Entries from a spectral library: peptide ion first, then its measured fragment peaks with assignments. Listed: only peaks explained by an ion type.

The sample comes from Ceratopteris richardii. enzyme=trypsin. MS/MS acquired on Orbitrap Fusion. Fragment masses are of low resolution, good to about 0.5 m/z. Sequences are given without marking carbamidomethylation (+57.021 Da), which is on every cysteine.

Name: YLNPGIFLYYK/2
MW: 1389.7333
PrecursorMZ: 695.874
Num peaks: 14
249.14 16 a2
277.21 19 b2
391.17 20 b3
473.35 6 y3
500.72 5 y8²⁺
557.94 40 y9²⁺
686.99 32 p-H2O²⁺
733.36 10 y5
903.49 5 y7
918.58 6 b8
1000.52 100 y8
1001.49 50 y8 isotope
1114.54 64 y9
1115.52 27 y9 isotope
Estimated confidence: 0.99

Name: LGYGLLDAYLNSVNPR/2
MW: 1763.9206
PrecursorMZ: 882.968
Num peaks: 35
272.13 12 y2
386.22 30 y3
485.23 13 y4
504.37 18 b5
572.26 35 y5
573.31 11 y5 isotope
589.35 17 a6
686.33 73 y6
687.37 17 y6 isotope
732.32 18 b7
785.41 12 b8-H2O
799.42 74 y7
800.41 18 y7 isotope
803.42 19 b8
873.69 11 p-H2O²⁺
948.49 13 b9-H2O
962.49 62 y8
963.47 32 y8 isotope
966.40 25 b9
1033.48 41 y9
1034.59 20 y9 isotope
1061.55 13 b10-H2O
1079.47 23 b10
1080.51 14 b10 isotope
1148.55 100 y10
1149.54 38 y10 isotope
1193.58 17 b11
1261.58 50 y11
1262.58 38 y11 isotope
1361.72 22 b13-H2O
1379.70 20 b13
1380.62 12 b13 isotope
1476.70 10 b14-NH3
1493.67 39 b14
1494.68 26 b14 isotope
Estimated confidence: 0.99